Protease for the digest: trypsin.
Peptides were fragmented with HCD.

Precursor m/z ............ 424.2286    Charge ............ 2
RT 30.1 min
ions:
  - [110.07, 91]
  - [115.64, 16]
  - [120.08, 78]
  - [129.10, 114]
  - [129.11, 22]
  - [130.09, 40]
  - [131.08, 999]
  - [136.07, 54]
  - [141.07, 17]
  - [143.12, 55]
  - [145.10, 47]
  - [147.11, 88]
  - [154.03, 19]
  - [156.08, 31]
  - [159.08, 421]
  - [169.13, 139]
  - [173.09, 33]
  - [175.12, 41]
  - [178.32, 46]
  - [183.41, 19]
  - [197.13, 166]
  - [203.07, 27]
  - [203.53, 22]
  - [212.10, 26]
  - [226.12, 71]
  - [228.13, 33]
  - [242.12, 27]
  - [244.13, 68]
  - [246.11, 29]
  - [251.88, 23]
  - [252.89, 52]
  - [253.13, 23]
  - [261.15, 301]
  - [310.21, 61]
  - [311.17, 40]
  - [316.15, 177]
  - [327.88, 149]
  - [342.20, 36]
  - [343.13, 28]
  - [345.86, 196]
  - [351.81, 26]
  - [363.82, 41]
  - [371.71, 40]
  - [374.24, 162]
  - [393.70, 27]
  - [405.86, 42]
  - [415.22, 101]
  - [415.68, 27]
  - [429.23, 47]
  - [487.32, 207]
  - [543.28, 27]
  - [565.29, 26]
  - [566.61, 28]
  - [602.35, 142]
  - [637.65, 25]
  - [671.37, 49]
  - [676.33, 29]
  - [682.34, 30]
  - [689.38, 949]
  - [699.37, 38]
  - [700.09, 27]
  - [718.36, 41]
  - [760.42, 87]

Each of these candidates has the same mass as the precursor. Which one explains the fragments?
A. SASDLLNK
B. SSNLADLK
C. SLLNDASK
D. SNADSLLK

A. Matched fragment ions of the b and y series: 9 for A, 2 for B, 3 for C and 2 for D.

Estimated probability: 0.99
Peak labels:
| m/z | ion |
|---|---|
| 147.11 | y1 |
| 261.15 | y2 |
| 374.24 | y3 |
| 487.32 | y4 |
| 602.35 | y5 |
| 689.38 | y6 |
| 760.42 | y7 |
| 159.08 | b2 |
| 246.11 | b3 |
| 129.10 | y1-H2O |
| 130.09 | y1-NH3 |
| 244.13 | y2-NH3 |
| 671.37 | y6-H2O |
| 371.71 | y7-H2O(2+) |
| 141.07 | b2-H2O |
| 343.13 | b4-H2O |
| 131.08 | a2 |
| 415.22 | precursor-H2O(2+) |
| 203.07 | internal SD |
| 228.13 | internal LN |
| 316.15 | internal SDL |
| 342.20 | internal DLL |
| 429.23 | internal SDLL |